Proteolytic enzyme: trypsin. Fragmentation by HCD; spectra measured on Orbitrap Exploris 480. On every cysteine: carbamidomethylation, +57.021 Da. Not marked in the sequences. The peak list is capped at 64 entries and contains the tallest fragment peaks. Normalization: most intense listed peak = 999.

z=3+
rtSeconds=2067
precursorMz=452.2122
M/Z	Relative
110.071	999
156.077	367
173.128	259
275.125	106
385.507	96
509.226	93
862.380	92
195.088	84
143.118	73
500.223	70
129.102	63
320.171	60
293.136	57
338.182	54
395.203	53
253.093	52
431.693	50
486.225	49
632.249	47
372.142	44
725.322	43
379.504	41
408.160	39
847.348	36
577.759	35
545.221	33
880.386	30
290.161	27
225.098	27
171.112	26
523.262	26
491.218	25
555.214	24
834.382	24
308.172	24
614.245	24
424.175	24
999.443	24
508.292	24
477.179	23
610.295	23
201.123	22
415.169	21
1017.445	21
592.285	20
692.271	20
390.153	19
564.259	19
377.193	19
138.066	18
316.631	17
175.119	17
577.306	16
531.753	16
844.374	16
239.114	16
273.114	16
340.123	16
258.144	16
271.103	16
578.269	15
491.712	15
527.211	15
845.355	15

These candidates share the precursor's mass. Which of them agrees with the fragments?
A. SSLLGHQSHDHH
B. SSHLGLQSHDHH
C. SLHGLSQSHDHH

SLHGLSQSHDHH, candidate C. Matched ions (b and y): 8 for A, 8 for B and 17 for C.

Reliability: secure
Interpreted peaks: y1 +H (156.077) | y2 +H (293.136) | y3 +D (408.160) | y4 +H (545.221) | y4 2+ (273.114) | y5 +S (632.249) | y5 2+ (316.631) | y7 +SQ (847.348) | y7 2+ (424.175) | y9 +GL (1017.445) | y9 2+ (509.226) | y10 2+ +H (577.759) | y10 3+ (385.507) | b2 +SL (201.123) | b3 +H (338.182) | b4 +G (395.203) | b5 +L (508.292) | b10 2+ (531.753) | y1-H2O (138.066) | y2-H2O (275.125) | y3-H2O (390.153) | y4-H2O (527.211) | y5-H2O (614.245) | y6-NH3 2+ (372.142) | y7-H2O 2+ (415.169) | y9-H2O (999.443) | y9-H2O 2+ (500.223) | b3-H2O (320.171) | b4-H2O (377.193) | b6-H2O (577.306) | a2 (173.128) | GL-CO internal (143.118) | GL internal (171.112) | HG internal (195.088) | SH internal (225.098) | HD internal (253.093) | GLS internal (258.144) | LHG internal (308.172) | SHD internal (340.123) | imm. H (110.071)